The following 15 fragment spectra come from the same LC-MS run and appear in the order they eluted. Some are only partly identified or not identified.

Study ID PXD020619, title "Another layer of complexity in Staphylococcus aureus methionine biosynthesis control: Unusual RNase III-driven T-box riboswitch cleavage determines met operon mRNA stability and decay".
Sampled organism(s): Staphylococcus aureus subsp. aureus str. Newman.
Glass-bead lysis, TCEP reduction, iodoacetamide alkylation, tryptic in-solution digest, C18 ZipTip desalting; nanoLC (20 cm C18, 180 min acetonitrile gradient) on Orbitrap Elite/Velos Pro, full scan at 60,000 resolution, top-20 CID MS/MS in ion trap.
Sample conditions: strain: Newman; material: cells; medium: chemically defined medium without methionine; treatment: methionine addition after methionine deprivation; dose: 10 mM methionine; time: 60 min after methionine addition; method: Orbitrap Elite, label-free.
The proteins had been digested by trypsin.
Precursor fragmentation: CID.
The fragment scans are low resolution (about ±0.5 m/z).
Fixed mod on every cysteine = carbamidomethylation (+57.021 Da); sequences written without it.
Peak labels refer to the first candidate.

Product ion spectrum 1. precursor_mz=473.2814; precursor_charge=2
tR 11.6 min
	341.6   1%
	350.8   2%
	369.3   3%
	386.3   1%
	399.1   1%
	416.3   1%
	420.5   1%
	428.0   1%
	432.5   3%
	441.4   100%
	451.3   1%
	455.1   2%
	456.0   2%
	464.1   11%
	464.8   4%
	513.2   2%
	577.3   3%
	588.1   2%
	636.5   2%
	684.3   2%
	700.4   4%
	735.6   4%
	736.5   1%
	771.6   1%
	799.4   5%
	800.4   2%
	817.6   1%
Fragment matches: 577.3 -> y5 | 369.3 -> b3 | 700.4 -> b6 | 799.4 -> b7 | 464.1 -> precursor-H2O++ | 800.4 -> b7 iso1
Sequence: VLRPSM(+15.99)VK
Certainty: 0.90
Elemental formula: C41H76N12O11S
Theoretical neutral mass: 944.5477 Da
Cleavages seen: 3 of 7
Residues the ladder does not order: V1-R3, P4-M6

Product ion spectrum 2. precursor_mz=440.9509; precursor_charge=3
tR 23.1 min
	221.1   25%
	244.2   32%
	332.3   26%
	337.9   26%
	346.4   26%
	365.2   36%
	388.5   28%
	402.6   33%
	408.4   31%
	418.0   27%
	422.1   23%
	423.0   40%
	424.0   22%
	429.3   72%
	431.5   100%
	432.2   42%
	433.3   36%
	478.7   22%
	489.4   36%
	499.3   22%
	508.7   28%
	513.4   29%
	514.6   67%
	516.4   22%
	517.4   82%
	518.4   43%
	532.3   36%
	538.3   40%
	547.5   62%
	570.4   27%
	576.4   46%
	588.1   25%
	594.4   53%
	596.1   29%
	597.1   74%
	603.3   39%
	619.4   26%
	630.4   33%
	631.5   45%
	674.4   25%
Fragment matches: 388.5 -> y3 | 517.4 -> y4 | 630.4 -> y5 | 244.2 -> y6+++ | 422.1 -> y7++ | 478.7 -> y8++ | 547.5 -> y9++ | 597.1 -> y10++ | 346.4 -> b6++ | 499.3 -> y4-H2O | 365.2 -> b3 or y6++ | 588.1 -> b10++ or y10-H2O++
Sequence: KVHINVIEIKK
Certainty: 0.99
Elemental formula: C61H109N17O15
Theoretical neutral mass: 1319.8289 Da
Cleavages seen: 8 of 10
Residues the ladder does not order: I9-K11

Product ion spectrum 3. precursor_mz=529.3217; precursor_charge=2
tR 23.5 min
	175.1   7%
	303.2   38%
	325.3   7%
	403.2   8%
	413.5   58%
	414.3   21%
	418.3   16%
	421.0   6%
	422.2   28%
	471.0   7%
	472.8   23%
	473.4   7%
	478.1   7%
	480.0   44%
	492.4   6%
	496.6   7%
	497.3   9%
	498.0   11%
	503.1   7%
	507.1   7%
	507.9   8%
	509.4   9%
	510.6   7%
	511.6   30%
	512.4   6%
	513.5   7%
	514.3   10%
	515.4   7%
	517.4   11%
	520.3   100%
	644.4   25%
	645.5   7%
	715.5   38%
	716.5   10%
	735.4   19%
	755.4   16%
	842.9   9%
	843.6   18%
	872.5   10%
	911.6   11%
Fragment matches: 303.2 -> y2 | 418.3 -> y3 | 644.4 -> y5 | 715.5 -> y6 | 843.6 -> y7 | 422.2 -> y7++ | 472.8 -> y8++ | 414.3 -> b4 | 755.4 -> b7 | 911.6 -> b8 | 513.5 -> y4-H2O | 514.3 -> y4-NH3 | 413.5 -> y7-H2O++ | 325.3 -> b3-H2O | 509.4 -> b5-H2O | 520.3 -> precursor-H2O++ | 645.5 -> y5 iso1 | 716.5 -> y6 iso1
Sequence: LTQALIDRK
Certainty: 0.99
Elemental formula: C46H84N14O14
Theoretical neutral mass: 1056.6291 Da
Cleavages seen: 7 of 8
Residues the ladder does not order: none

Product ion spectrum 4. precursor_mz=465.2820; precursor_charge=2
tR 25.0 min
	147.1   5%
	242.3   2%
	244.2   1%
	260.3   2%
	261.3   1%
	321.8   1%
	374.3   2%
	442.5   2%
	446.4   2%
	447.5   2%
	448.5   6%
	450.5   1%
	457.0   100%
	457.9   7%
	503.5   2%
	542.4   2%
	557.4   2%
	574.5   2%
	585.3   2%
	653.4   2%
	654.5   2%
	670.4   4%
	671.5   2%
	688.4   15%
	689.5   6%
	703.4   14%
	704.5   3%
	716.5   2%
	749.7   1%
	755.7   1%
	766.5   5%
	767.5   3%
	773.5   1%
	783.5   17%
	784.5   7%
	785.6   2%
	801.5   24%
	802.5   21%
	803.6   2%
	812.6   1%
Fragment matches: 147.1 -> y1 | 260.3 -> y2 | 446.4 -> y3 | 688.4 -> y5 | 801.5 -> y6 | 670.4 -> b5 | 783.5 -> b6 | 653.4 -> b5-NH3 | 766.5 -> b6-NH3 | 689.5 -> y5 iso1 | 767.5 -> b6-NH3 iso1
Sequence: KLNQWLK
Certainty: 0.95
Elemental formula: C44H72N12O10
Theoretical neutral mass: 928.5494 Da
Cleavages seen: 5 of 6
Residues the ladder does not order: N3-Q4

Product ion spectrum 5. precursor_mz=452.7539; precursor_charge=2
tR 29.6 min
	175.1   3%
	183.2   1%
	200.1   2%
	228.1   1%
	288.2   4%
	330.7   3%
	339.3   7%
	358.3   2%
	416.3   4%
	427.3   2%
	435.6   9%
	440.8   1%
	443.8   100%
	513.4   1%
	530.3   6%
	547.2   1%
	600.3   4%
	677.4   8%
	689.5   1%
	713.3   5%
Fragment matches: 175.1 -> y1 | 288.2 -> y2 | 416.3 -> y3 | 530.3 -> y4 | 677.4 -> y5 | 339.3 -> y5++ | 228.1 -> b2 | 600.3 -> b5-NH3 | 713.3 -> b6-NH3 | 200.1 -> a2 | 443.8 -> precursor-H2O++
Sequence: QVFNQIR
Certainty: 0.95
Elemental formula: C40H65N13O11
Theoretical neutral mass: 903.4926 Da
Cleavages seen: 5 of 6
Residues the ladder does not order: Q1-V2

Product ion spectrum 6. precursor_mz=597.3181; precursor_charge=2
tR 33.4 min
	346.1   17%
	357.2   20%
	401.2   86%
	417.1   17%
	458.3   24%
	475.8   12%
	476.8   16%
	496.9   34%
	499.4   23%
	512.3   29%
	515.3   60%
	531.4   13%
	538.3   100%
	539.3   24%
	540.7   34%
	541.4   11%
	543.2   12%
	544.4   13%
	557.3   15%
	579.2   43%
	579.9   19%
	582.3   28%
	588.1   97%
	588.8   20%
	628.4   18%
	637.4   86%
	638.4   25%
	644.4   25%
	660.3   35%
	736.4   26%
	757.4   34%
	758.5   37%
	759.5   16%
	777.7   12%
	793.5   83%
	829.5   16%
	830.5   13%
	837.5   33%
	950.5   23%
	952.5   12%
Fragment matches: 401.2 -> y3 | 538.3 -> y4 | 637.4 -> y5 | 736.4 -> y6 | 837.5 -> y7 | 952.5 -> y8 | 476.8 -> y8++ | 512.3 -> y9++ | 540.7 -> y10++ | 357.2 -> b4 | 458.3 -> b5 | 557.3 -> b6 | 793.5 -> b8 | 628.4 -> a7 | 588.1 -> precursor-H2O++
Sequence: IGADTVVHPER
Certainty: 0.99
Elemental formula: C51H84N16O17
Theoretical neutral mass: 1192.6200 Da
Cleavages seen: 8 of 10
Residues the ladder does not order: P9-R11

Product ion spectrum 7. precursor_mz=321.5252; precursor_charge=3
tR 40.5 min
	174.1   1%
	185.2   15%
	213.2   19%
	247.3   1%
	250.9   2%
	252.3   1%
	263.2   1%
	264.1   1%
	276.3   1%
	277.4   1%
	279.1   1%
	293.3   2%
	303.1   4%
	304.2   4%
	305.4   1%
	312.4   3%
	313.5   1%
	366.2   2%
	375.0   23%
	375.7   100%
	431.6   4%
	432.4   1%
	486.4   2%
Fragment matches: 312.4 -> y2 | 375.7 -> y6++ | 213.2 -> b2 | 185.2 -> a2
Sequence: VIPMIPHR
Certainty: 0.50
Close rivals: other - 0.50

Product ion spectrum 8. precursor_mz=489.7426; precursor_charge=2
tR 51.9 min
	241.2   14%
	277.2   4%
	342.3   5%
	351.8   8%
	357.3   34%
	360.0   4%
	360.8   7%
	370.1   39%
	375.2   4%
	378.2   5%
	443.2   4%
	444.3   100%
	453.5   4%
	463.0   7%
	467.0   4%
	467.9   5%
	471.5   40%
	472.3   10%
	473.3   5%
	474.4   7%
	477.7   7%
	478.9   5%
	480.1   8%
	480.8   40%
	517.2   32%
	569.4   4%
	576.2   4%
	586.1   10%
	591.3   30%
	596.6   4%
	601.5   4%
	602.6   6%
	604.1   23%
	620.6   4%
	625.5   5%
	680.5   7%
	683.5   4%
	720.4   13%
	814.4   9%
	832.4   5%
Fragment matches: 357.3 -> y3 | 444.3 -> y4 | 591.3 -> y5 | 720.4 -> y6 | 360.8 -> y6++ | 241.2 -> b2-H2O | 370.1 -> b3-H2O | 517.2 -> b4-H2O | 814.4 -> b7-H2O | 480.8 -> precursor-H2O++
Sequence: EEEFSPLK
Certainty: 0.95
Elemental formula: C44H67N9O16
Theoretical neutral mass: 977.4706 Da
Cleavages seen: 4 of 7
Residues the ladder does not order: P6-K8

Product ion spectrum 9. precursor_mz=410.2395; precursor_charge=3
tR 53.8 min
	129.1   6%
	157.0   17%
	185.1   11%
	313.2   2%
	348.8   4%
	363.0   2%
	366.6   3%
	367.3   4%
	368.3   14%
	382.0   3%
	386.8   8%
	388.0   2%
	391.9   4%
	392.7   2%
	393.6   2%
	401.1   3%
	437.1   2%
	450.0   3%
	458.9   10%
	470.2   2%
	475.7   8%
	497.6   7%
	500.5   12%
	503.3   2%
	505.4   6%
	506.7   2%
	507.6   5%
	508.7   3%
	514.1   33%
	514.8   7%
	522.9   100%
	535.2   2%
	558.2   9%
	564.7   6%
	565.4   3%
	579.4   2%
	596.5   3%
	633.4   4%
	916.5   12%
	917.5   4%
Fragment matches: 366.6 -> y6++ | 916.5 -> y8 | 458.9 -> y8++ | 522.9 -> y9++ | 579.4 -> y10++ | 185.1 -> b2 | 313.2 -> b3 | 514.1 -> y9-H2O++ | 157.0 -> a2 or y1-H2O | 917.5 -> y8 iso1
Sequence: ALQAIFDVVPR
Certainty: 0.55
Close rivals: other - 0.45

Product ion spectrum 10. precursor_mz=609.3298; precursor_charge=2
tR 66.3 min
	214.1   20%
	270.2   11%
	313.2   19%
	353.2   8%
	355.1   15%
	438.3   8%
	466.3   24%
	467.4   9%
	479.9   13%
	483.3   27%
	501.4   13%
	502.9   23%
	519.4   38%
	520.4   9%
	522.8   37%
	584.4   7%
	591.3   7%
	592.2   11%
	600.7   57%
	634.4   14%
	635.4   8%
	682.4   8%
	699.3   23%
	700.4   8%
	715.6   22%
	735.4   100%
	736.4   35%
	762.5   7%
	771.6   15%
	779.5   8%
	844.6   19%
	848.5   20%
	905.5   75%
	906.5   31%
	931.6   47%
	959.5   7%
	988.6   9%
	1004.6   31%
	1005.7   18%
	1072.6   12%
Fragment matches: 519.4 -> y5 | 634.4 -> y6 | 735.4 -> y7 | 848.5 -> y8 | 905.5 -> y9 | 1004.6 -> y10 | 502.9 -> y10++ | 214.1 -> b2 | 313.2 -> b3 | 483.3 -> b5 | 584.4 -> b6 | 699.3 -> b7 | 353.2 -> b4-NH3 | 466.3 -> b5-NH3 | 682.4 -> b7-NH3 | 779.5 -> b8-NH3 | 600.7 -> precursor-H2O++ | 467.4 -> b5-NH3 iso1 | 520.4 -> y5 iso1 | 635.4 -> y6 iso1 | 700.4 -> b7 iso1 | 736.4 -> y7 iso1 | 906.5 -> y9 iso1 | 1005.7 -> y10 iso1
Sequence: VNVGITDPGFAK
Certainty: 0.99
Elemental formula: C55H88N14O17
Theoretical neutral mass: 1216.6452 Da
Cleavages seen: 6 of 11
Residues the ladder does not order: V1-N2, P8-K12

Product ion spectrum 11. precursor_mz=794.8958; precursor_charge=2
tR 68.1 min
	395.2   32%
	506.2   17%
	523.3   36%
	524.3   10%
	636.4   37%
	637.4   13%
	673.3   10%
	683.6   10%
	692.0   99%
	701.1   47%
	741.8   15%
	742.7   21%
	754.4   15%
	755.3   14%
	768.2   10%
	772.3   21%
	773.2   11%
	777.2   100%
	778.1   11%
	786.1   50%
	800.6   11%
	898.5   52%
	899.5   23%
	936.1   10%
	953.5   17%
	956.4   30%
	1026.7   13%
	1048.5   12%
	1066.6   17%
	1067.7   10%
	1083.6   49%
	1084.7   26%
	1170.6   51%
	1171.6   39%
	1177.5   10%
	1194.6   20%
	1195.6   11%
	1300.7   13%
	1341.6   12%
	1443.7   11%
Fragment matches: 395.2 -> y3 | 523.3 -> y4 | 636.4 -> y5 | 898.5 -> y7 | 1026.7 -> y8 | 1083.6 -> y9 | 1170.6 -> y10 | 701.1 -> y12++ | 506.2 -> b5 | 953.5 -> b9 | 1194.6 -> b11 | 1341.6 -> b12 | 692.0 -> y12-H2O++ | 673.3 -> b7-H2O | 772.3 -> b8-H2O | 1048.5 -> b10-H2O | 1177.5 -> b11-NH3 | 1066.6 -> b10 or y9-NH3 | 786.1 -> precursor-H2O++ | 524.3 -> y4 iso1 | 637.4 -> y5 iso1 | 773.2 -> b8-H2O iso1 | 899.5 -> y7 iso1 | 1084.7 -> y9 iso1 | 1171.6 -> y10 iso1 | 1195.6 -> b11 iso1
Sequence: TSTESGQVYLQFTK
Certainty: 0.99
Elemental formula: C70H109N17O25
Theoretical neutral mass: 1587.7781 Da
Cleavages seen: 9 of 13
Residues the ladder does not order: T1-S2, T3-E4, V8-Y9, T13-K14

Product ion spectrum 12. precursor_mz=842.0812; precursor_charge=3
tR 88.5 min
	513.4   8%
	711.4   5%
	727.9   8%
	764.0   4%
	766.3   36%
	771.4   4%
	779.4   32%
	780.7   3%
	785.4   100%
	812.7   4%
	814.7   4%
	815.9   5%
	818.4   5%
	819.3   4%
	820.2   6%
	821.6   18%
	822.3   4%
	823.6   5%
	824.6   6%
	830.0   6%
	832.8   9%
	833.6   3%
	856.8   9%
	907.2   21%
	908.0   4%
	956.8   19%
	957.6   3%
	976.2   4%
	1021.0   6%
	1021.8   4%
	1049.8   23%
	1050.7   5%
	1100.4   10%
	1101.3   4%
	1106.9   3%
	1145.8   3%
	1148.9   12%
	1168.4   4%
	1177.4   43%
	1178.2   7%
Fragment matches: nothing assigned
Sequence: unassigned

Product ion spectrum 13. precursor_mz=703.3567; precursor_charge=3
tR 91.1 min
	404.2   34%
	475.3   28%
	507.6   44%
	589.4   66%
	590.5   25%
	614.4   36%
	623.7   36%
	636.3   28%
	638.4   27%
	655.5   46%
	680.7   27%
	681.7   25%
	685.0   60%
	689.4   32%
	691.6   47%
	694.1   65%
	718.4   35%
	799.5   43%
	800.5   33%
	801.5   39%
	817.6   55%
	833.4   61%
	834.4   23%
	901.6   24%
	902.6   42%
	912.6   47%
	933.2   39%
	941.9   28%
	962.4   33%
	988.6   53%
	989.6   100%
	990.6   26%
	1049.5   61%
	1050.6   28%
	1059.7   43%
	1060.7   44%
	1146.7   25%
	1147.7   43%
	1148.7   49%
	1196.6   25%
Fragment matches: nothing assigned
Sequence: unidentified

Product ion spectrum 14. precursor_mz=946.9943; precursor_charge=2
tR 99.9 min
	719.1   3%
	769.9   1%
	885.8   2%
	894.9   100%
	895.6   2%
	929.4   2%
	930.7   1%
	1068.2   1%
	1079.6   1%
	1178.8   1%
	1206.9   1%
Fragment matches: nothing assigned
Sequence: unknown

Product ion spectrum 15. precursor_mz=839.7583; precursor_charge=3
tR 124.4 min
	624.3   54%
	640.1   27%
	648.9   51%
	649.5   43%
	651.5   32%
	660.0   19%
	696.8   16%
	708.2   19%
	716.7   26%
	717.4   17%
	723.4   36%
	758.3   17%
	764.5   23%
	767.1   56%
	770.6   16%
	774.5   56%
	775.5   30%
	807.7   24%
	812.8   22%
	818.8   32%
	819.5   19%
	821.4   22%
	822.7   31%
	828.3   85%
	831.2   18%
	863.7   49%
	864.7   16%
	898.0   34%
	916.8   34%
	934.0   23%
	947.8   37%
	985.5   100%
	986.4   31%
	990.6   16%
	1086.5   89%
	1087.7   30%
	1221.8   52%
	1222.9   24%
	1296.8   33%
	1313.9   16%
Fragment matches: 624.3 -> y5 | 723.4 -> y6 | 985.5 -> y8 | 1086.5 -> y9 | 1296.8 -> y11 | 648.9 -> y11++ | 770.6 -> y13++ | 828.3 -> y14++ | 934.0 -> y16++ | 990.6 -> y17++ | 651.5 -> b6 | 764.5 -> b7 | 863.7 -> b8 | 1221.8 -> b11 | 660.0 -> b12++ | 716.7 -> b13++ | 767.1 -> b14++ | 898.0 -> b16++ | 947.8 -> b17++ | 821.4 -> y7-NH3 | 640.1 -> y11-H2O++ | 864.7 -> b8 iso1 | 986.4 -> y8 iso1 | 1087.7 -> y9 iso1 | 1222.9 -> b11 iso1
Sequence: SSHLLILVDENPLTFDVDM(+15.99)NTK
Certainty: 0.99
Elemental formula: C110H177N27O38S
Theoretical neutral mass: 2516.2469 Da
Cleavages seen: 11 of 21
Residues the ladder does not order: S1-L5, E10-N11, F15-D16, D18-K22